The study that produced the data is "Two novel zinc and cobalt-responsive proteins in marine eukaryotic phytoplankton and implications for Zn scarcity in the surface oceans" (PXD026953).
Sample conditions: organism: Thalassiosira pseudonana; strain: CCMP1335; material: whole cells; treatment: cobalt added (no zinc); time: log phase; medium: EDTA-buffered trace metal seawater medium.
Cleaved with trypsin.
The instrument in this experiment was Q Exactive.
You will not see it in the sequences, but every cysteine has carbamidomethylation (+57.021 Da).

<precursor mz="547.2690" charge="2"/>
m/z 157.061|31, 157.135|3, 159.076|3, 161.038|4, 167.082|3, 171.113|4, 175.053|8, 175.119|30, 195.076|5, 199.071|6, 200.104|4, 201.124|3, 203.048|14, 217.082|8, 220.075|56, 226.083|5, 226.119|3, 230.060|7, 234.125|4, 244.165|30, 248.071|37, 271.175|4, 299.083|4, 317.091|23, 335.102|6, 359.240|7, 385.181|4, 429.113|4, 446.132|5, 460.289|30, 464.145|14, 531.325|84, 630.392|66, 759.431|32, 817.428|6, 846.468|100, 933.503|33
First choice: CSSEVATAIR
ID confidence: 99%
PTMs: only the fixed ones
Monoisotopic mass: 1092.5234 Da
Cleavages seen: 8 of 9
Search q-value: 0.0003
Order not fixed by the main ion series: A8-I9
Fragment ions:
- 171.113: int. VA
- 175.119: y1+
- 199.071: int. SE-H2O
- 217.082: int. SE
- 220.075: a2+
- 230.060: b2-H2O+
- 248.071: b2+
- 271.175: y2-NH3+
- 317.091: b3-H2O+
- 335.102: b3+
- 359.240: y3+
- 446.132: b4-H2O+
- 460.289: y4+
- 464.145: b4+
- 531.325: y5+
- 630.392: y6+
- 759.431: y7+
- 846.468: y8+
- 933.503: y9+